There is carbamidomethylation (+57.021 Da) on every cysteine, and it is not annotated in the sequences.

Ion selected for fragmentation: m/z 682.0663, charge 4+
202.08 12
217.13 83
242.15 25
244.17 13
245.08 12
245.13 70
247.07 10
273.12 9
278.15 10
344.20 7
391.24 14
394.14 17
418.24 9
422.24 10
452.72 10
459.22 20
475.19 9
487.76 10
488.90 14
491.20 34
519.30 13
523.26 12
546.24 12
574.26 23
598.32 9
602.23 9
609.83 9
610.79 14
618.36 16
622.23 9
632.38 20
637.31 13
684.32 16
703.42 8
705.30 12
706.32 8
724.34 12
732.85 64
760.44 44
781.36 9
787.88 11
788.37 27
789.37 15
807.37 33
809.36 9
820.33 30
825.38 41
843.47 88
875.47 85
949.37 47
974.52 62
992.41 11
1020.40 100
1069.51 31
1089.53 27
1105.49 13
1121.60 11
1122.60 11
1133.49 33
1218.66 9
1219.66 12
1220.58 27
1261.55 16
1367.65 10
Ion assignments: y3+ +KDR 418.24, y5+ +SL 618.36, y7+ +PQ 843.47, y7++ 422.24, y8++ +M 487.76, y9+ +D 1089.53, y10+ +M 1220.58, y10++ 610.79, y11+ +F 1367.65, y11++ 684.32, y12++ +P 732.85, y12+++ 488.90, b5+ 574.26, b6+ +M 705.30, b7+ +D 820.33, b8+ +E 949.37, b8++ 475.19, b9+ +A 1020.40, b10+ +L 1133.49, b11+ +Q 1261.55, y2-NH3+ 273.12, y12-NH3++ 724.34, y13-H2O++ 787.88, y13-NH3++ 788.37, a9+ 992.41, a10+ 1105.49, internal PF-CO 217.13, internal LQ 242.15, internal DE 245.08, internal PF 245.13, internal DM 247.07, internal FMD 394.14, internal PFMD 491.20, internal PFMDM 622.23
Possible identities:
1) SRSQDMDEALQPFMDMPQSLKDR (confidence 99%)
Precursor error: +2.0 ppm
Share of listed intensity explained: 62%
Stretches of unproven order: S1-D5, P17-Q18, S19-L20, K21-R23

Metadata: The study covers Leishmania tarentolae and Trypanosoma cruzi cruzi. The proteins had been digested by trypsin. Mass spectrometer Q Exactive, fragmentation HCD.